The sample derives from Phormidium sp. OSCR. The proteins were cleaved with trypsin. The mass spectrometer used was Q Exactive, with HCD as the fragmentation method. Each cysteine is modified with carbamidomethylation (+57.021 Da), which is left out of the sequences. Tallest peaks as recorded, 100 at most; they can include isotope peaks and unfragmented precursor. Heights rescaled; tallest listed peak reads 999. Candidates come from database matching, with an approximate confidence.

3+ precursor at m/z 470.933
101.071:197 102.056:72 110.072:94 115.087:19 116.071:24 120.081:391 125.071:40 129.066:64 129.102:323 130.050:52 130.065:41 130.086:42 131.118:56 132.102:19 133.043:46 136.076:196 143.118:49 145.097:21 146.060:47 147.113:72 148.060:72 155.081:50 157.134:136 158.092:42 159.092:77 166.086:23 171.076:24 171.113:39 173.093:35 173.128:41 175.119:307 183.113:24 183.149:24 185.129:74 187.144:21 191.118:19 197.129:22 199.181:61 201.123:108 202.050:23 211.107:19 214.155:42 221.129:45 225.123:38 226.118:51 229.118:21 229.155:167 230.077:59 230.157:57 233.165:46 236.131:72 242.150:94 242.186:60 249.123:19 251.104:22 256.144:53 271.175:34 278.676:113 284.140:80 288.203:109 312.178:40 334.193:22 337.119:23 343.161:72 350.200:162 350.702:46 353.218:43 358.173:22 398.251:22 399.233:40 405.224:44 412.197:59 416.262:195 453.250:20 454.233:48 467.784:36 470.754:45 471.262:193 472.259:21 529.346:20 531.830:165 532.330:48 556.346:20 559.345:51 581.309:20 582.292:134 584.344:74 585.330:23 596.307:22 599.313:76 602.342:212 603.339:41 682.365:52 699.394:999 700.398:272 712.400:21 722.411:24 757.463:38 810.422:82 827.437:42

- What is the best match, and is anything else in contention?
  1. LKNDIQPWQLR: 0.99

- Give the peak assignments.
  101.07 [imm. Q]; 158.09 [y1-NH3]; 159.09 [imm. W]; 175.12 [y1]; 236.13 [b4++]; 242.19 [b2]; 271.18 [y2-NH3]; 288.20 [y2]; 343.16 [int NDI]; 350.20 [y5++]; 350.70 [y5++ isotope]; 358.17 [int KND]; 398.25 [y3-H2O]; 399.23 [y3-NH3]; 405.22 [b7++]; 412.20 [int QPW]; 416.26 [y3]; 453.25 [b4-H2O]; 454.23 [b4-NH3]; 556.35 [a5]; 584.34 [b5]; 602.34 [y4]; 682.37 [y5-NH3]; 699.39 [y5]; 700.40 [y5 isotope]; 712.40 [b6]; 810.42 [y6-NH3]

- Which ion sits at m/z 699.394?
  m/z 699.394 is due to y5, that is, the last 5 residues (PWQLR), charge 1+.

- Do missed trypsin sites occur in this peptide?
  Cleavage did not occur after K2; the total is 1.

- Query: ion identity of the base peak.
  m/z 699.394 is identified as y5, representing the last 5 residues (PWQLR), charge 1+.

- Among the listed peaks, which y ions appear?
  y1, y2, y3, y4 and y5.